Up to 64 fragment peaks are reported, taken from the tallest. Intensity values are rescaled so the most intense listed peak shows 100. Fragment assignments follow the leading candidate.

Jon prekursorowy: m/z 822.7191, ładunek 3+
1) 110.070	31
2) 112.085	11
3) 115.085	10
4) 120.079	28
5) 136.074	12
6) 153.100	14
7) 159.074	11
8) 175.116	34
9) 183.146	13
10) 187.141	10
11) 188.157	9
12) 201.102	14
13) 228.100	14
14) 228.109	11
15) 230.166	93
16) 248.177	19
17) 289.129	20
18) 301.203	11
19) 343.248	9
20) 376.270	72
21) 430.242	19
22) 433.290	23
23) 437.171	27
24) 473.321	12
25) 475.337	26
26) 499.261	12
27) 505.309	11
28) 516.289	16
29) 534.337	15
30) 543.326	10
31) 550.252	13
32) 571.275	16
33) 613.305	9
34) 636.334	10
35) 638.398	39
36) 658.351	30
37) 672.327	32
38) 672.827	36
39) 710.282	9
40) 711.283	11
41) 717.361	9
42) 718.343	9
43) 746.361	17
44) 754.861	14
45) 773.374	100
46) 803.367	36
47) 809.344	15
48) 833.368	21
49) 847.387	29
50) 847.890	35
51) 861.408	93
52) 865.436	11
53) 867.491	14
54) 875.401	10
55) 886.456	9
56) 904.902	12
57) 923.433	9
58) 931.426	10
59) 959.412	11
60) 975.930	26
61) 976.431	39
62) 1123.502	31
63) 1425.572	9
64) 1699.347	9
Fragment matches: {"112.085": "imm. R-NH3", "120.079": "imm. F", "175.116": "y1", "230.166": "tag ion", "289.129": "y2-NH3", "301.203": "b1", "430.242": "b2", "499.261": "y4-NH3", "516.289": "y4", "543.326": "b3", "613.305": "y5-NH3", "658.351": "b4", "672.327": "b10++", "672.827": "b10++ 13C", "717.361": "y6", "773.374": "b5", "803.367": "b12++", "847.387": "y15++", "847.890": "y15++ 13C", "861.408": "y8", "875.401": "b14++", "886.456": "b6", "904.902": "y16++", "959.412": "y9-NH3", "975.930": "b16++", "976.431": "y9", "1123.502": "y10"}
Matches:
- (tmt)-AELDDLRGEDFN(deam)GSSNPLMR	0.90
Chemical formula: C100[13C]4H165N28[15N]O38S
Calculated mass: 2465.1696 Da
Matched intensity: 57%
Bond coverage: 12 of 19
Protein match: Microtubule cross-linking factor 3 (Mtcl3, Q6NZL0)
Position in protein: 615-634
Measured neutral mass: 2465.135 Da
Order not shown by the fragments: R7-D10, G13-S14, S15-N16, P17-M19

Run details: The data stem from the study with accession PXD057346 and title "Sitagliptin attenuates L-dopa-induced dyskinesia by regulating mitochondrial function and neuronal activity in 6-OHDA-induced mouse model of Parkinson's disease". Taxon: Mus musculus. Experimental condition: run type: fraction series; material: striatum; mixed conditions: vehicle + L-dopa and sitagliptin + L-dopa; fraction: fraction 07. Peptides were produced with trypsin as the protease. Peptides were fragmented with HCD and the spectra were recorded on Orbitrap Exploris 240.